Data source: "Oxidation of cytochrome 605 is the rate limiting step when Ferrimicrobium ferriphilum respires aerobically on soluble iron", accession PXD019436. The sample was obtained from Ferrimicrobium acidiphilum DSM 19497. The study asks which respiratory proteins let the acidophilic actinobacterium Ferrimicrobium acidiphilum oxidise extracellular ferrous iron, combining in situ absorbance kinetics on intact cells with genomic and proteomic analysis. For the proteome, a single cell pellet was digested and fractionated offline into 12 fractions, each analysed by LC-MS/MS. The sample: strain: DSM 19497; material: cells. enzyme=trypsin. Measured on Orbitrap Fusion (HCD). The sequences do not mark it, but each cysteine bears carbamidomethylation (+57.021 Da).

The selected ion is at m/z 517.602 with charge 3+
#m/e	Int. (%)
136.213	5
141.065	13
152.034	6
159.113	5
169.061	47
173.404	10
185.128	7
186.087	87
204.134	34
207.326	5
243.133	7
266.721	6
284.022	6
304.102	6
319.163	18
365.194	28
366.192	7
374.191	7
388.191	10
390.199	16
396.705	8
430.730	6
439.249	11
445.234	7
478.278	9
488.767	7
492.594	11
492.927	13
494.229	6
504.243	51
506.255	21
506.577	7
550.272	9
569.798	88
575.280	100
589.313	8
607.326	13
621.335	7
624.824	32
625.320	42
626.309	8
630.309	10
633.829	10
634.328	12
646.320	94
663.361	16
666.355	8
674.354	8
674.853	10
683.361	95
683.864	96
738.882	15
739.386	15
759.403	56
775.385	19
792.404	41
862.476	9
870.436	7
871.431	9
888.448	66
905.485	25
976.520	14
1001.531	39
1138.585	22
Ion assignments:
169.061 b2-NH3
185.128 int LA
186.087 b2
204.134 y2
243.133 int IE
319.163 y3
365.194 int VQH
388.191 b7-NH3^2
390.199 y4
396.705 b7^2
478.278 int VQHI
488.767 b9^2
504.243 y5
550.272 b5
569.798 y11^2
575.280 y6
624.824 y12-H2O^2
625.320 y12-NH3^2
633.829 y12^2
634.328 y12^2 iso1
646.320 y7
663.361 b6
674.354 y13-H2O^2
674.853 y13-NH3^2
683.361 y13^2
683.864 y13^2 iso1
738.882 y14-NH3^2
739.386 y14-NH3^2 iso1
759.403 y8
775.385 b7-NH3
792.404 b7
870.436 y9-H2O
888.448 y9
905.485 b8
976.520 b9
1001.531 y10
1138.585 y11
Peptide: GQVQHIELAANADGK, probability 99%
Modifications: none | Explained intensity: 85% | Backbone bonds with an ion: 12 of 14 | Protein: Carbon monoxide dehydrogenase large chain (cutL1, A0A0D8FW69) | Location: 300-314